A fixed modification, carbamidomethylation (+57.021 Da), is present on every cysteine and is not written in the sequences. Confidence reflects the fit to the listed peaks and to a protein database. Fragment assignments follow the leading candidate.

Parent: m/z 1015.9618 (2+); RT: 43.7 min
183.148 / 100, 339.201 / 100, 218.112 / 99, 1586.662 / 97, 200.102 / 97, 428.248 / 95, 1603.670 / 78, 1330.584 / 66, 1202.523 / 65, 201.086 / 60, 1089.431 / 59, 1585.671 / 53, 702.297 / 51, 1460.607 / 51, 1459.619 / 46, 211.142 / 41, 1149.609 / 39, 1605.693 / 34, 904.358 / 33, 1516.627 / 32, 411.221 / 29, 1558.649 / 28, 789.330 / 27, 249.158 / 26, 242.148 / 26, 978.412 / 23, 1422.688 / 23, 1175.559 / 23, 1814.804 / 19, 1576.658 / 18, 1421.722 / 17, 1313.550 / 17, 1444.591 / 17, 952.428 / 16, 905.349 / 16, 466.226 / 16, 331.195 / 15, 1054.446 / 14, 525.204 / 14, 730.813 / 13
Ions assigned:
y2	218.112
y3	331.195
y4	428.248
b6	702.297
b7	789.330
b8	904.358
b10	1089.431
b11	1202.523
b12	1330.584
b13	1459.619
b14	1516.627
b15	1603.670
y2-18	200.102
y2-17	201.086
y4-17	411.221
b12-17	1313.550
b15-18	1585.671
a2	249.158
int PI-28	183.148
int PI	211.142
int QL	242.148
int PIQ	339.201
b15-18 13C	1586.662
Assignment: YLCGAHSDGQLQEGSPIQA, very high, 99%
PTMs: only the fixed ones; Formula: C85H131N25O31S; Monoisotopic mass: 2029.9164 Da; Precursor error: -3.6 ppm; Protein's organism: Homo sapiens; Measured neutral mass: 2029.909 Da; Termini: one end was not made by the enzyme

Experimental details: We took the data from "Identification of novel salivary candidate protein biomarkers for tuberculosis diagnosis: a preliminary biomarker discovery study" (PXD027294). Organism: Homo sapiens. Sample conditions: material: saliva. Protease used: trypsin. Instrument and fragmentation method: Q Exactive, HCD.